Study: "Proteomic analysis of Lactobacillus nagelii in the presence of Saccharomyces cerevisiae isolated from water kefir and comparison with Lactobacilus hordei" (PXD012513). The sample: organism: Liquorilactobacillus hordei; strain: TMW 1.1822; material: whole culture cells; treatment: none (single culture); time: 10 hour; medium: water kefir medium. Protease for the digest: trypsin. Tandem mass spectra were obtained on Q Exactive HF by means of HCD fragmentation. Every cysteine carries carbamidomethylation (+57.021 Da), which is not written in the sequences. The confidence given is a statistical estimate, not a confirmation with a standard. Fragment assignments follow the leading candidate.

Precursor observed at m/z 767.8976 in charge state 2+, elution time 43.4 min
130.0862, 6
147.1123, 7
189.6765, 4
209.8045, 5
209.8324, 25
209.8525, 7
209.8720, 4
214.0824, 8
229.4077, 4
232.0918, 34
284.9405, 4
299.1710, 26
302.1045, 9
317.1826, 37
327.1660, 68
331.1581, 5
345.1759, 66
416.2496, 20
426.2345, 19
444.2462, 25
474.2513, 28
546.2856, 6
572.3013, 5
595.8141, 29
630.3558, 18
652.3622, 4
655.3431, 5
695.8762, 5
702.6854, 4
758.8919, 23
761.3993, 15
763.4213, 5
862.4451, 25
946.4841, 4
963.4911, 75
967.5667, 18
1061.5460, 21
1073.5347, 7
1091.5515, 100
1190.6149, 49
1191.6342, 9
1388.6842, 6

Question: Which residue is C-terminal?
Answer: Lysine, K.

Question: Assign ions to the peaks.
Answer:
m/z 147.1123: y1+
m/z 474.2513: y4+
m/z 630.3558: y5+
m/z 761.3993: y6+
m/z 862.4451: y7+
m/z 963.4911: y8+
m/z 1091.5515: y9+
m/z 546.2856: y9++
m/z 1190.6149: y10+
m/z 595.8141: y10++
m/z 652.3622: y11++
m/z 695.8762: y12++
m/z 232.0918: b3+
m/z 345.1759: b4+
m/z 444.2462: b5+
m/z 572.3013: b6+
m/z 1061.5460: b10+
m/z 1388.6842: b13+
m/z 130.0862: y1-NH3+
m/z 946.4841: y8-NH3+
m/z 1073.5347: y9-H2O+
m/z 214.0824: b3-H2O+
m/z 327.1660: b4-H2O+
m/z 426.2345: b5-H2O+
m/z 655.3431: b7-H2O+
m/z 317.1826: a4+
m/z 416.2496: a5+
m/z 758.8919: precursor-H2O++

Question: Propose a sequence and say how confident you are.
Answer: SGSIVQTTMRPTEK
Confidence: 99%

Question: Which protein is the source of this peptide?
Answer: Elongation factor P (efp, A0A3Q8CZ19, Liquorilactobacillus nagelii), residues 46 to 59 (not unique: other genes encoding it, 1).